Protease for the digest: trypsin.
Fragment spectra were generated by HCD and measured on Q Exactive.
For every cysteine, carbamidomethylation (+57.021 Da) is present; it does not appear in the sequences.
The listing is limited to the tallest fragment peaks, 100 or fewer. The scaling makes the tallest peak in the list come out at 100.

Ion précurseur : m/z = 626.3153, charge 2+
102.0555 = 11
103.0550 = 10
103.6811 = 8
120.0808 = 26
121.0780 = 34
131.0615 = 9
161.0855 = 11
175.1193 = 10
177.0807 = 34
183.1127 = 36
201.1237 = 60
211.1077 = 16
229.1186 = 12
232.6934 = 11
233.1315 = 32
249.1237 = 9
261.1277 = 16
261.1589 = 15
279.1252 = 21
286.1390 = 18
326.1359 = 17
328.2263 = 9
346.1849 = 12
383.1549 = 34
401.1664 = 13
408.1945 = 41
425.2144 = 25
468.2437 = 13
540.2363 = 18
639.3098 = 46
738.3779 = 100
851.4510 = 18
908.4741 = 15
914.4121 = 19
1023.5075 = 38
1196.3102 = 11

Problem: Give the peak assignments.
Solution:
| m/z | ion |
|---|---|
| 175.12 | y1 +R |
| 425.21 | y3 +YS |
| 540.24 | y4 +D |
| 639.31 | y5 +V |
| 738.38 | y6 +V |
| 851.45 | y7 +I |
| 908.47 | y8 +G |
| 1023.51 | y9 +D |
| 229.12 | b2 +EV |
| 401.17 | b4 +DG |
| 211.11 | b2-H2O |
| 326.14 | b3-H2O |
| 383.15 | b4-H2O |
| 102.06 | a1 |
| 201.12 | a2 |
| 286.14 | int. DGI |

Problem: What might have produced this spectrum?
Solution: EVDGIVVDYSR (prob. 0.99)

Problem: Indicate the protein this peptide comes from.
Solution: Glucose-6-phosphate isomerase (LOC112277588, A0A2K1IDG8), residues 141 to 151; the same sequence is also encoded elsewhere (other genes: 1).

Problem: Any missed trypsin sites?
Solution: No.

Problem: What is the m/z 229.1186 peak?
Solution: The ion observed at m/z 229.1186 is b2. It represents the first 2 residues (EV), charge 1+.

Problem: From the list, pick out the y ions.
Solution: y1, y3, y4, y5, y6, y7, y8 and y9.